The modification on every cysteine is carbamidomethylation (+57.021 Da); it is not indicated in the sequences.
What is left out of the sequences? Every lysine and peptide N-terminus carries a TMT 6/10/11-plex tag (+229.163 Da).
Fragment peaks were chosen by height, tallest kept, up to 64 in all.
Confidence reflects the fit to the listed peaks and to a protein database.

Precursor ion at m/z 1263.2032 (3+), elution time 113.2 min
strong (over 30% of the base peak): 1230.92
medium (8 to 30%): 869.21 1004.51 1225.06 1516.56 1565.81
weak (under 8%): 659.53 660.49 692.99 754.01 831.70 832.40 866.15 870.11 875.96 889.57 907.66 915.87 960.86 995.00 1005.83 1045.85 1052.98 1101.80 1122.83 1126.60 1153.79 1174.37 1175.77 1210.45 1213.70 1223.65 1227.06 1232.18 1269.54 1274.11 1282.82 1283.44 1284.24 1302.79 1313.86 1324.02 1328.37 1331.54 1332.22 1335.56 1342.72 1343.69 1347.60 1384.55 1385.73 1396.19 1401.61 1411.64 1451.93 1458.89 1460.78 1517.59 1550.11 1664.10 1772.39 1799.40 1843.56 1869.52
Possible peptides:
  SQSELDDQHDYDS(ph)VASDEDTDQEPLPSAGATR (fair, 80%)
  SQSELDDQHDYDSVAS(ph)DEDTDQEPLPSAGATR (speculative, 20%)
Localization is not certain.
Protein match: ARF GTPase-activating protein GIT1 (Git1, Q68FF6)
Residues: 382-413
Organism: Mus musculus
Fragment ions, taking the likeliest candidate:
ion	m/z
precursor-H3PO4^3	1230.92
b20-H3PO4^2	1225.06
b25-H3PO4^2	1516.56
b7	1004.51
y9	869.21
y7	659.53
b6	889.57
y13	1342.72
y9 13C	870.11
y11	1126.60
b21^2	1331.54
b20^2	1274.11
b10	1384.55
y7 13C	660.49
b10^2	692.99
b9	1269.54
b21-H3PO4^2	1282.82
b16-H3PO4^2	995.00
b10 13C	1385.73
y22-H3PO4^2	1153.79

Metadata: The origin of the sample is Mus musculus. Sample conditions: material: striatum; treatment: L-DOPA; extract: phosphopeptide enrichment (Fe-NTA). Proteolytic enzyme: trypsin. The peptide ions were fragmented by CID; the mass spectrometer was Orbitrap Fusion. Fragment m/z values are accurate only to about 0.5.